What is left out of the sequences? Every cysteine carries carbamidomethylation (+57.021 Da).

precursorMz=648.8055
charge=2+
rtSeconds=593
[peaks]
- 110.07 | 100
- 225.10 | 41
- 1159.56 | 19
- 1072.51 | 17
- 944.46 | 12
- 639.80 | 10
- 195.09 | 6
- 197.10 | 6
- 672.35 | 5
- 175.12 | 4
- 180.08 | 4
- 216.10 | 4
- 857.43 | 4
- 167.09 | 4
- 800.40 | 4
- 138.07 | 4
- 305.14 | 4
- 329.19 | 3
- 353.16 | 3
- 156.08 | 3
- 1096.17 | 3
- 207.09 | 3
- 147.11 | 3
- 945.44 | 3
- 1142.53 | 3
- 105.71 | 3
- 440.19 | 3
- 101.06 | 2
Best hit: HSQSGQGQSAGPR (0.99)
PTMs: none
Elemental formula: C50H81N21O20
Monoisotopic mass: 1295.5967 Da
Bonds covered: 8 of 12
Organism: Homo sapiens
Residues the ladder does not order: G7-A10, G11-P12
Labelled peaks: y1 175.12 | y3 329.19 | y7 672.35 | y8 800.40 | y9 857.43 | y10 944.46 | y11 1072.51 | y12 1159.56 | b2 225.10 | b3 353.16 | b4 440.19 | y12-NH3 1142.53 | b2-H2O 207.09 | a2 197.10 | parent-H2O++ 639.80 | internal SQ 216.10 | Imm-H 110.07

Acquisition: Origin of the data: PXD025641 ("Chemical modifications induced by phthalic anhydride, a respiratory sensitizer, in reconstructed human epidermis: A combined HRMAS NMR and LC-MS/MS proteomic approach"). The sample originates from Homo sapiens. Sample details: material: reconstructed human epidermis; treatment: phthalic anhydride (13C). Protease used: trypsin. Run on Q Exactive HF.